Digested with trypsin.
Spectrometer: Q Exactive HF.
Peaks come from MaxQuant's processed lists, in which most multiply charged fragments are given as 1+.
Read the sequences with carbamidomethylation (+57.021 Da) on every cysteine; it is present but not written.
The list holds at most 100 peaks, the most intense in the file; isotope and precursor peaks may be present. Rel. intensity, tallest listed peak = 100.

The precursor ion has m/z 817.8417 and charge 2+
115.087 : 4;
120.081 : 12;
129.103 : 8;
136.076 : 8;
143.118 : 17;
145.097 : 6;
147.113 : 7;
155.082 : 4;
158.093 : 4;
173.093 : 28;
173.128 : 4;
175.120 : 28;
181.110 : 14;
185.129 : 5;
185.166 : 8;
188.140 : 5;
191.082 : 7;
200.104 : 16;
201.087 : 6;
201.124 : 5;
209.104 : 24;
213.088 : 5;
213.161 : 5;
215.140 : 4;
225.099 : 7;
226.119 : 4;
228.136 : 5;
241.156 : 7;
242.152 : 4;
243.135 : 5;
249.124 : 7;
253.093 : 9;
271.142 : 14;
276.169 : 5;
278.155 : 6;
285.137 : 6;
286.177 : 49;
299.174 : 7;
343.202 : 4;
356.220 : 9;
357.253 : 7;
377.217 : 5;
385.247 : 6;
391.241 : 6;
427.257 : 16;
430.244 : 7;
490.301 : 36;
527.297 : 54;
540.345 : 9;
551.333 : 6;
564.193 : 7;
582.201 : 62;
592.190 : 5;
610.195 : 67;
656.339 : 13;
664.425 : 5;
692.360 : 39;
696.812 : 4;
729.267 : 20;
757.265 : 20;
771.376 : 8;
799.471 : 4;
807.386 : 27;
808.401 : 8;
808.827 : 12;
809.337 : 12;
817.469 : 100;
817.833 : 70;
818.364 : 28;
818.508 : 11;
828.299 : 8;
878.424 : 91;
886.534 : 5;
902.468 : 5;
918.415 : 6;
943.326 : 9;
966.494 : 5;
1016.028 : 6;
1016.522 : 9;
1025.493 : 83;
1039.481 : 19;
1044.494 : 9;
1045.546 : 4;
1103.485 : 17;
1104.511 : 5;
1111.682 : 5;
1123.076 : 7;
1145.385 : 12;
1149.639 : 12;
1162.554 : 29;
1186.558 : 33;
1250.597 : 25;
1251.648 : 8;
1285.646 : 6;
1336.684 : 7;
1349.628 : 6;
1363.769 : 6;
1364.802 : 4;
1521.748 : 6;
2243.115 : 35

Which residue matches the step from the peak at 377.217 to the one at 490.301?
The interval measures 113.084 and matches leucine or isoleucine (L/I), residue mass 113.084.

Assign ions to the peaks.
[(175.120, "y1"), (276.169, "y2"), (377.217, "y3"), (490.301, "y4"), (692.360, "y6"), (807.386, "y7"), (878.424, "y8"), (1025.493, "y9"), (1162.554, "y10"), (696.812, "y12 2+"), (610.195, "b5"), (757.265, "b6"), (828.299, "b7"), (943.326, "b8"), (1145.385, "b10"), (158.093, "y1-NH3"), (592.190, "b5-H2O"), (564.193, "b10-H2O 2+"), (582.201, "a5"), (729.267, "a6"), (120.081, "Imm-F")]

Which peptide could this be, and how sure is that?
- (pyro)-QMDDHFADSDLTTR - almost certain, 99%

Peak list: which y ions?
y1, y2, y3, y4, y6, y7, y8, y9, y10 and y12.

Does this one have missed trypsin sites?
None were missed.

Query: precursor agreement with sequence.
Calculated m/z 817.8412 implies an error of +0.6 ppm.